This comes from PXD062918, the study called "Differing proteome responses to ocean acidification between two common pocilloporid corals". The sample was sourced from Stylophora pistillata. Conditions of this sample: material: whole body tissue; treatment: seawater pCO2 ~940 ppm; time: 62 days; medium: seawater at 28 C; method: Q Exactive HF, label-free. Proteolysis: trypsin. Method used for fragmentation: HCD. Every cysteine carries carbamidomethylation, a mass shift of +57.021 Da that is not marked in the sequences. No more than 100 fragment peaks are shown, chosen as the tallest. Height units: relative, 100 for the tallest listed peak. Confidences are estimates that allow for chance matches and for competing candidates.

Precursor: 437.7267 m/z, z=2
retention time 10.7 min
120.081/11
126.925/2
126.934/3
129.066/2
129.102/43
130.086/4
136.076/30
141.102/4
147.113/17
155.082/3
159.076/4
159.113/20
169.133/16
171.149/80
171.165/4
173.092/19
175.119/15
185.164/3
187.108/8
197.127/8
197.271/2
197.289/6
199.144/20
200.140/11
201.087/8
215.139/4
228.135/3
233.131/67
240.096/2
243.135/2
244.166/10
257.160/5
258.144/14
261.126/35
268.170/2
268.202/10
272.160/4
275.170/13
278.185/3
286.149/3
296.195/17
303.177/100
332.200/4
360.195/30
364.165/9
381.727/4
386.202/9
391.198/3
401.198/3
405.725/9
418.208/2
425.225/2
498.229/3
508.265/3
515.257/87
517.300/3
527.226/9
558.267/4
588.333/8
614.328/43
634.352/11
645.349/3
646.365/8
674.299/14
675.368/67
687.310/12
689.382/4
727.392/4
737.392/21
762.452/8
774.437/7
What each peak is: 175.12 y1; 197.13 b2-64; 233.13 a2; 261.13 b2; 286.15 y2-17; 296.20 b3-64; 303.18 y2; 332.20 a3; 360.20 b3; 405.73 parent-64^2; 418.21 y3; 498.23 y4-17; 515.26 y4; 614.33 y5
Peptide matches:
1) M(ox)IVPDQR (0.95)
Mods: oxidation on M1
Calculated mass: 873.4378 Da
Mass error: +1.2 ppm
Explained intensity: 41%
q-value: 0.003
Neutral mass: 873.439 Da
Order not fixed by the main ion series: M1-I2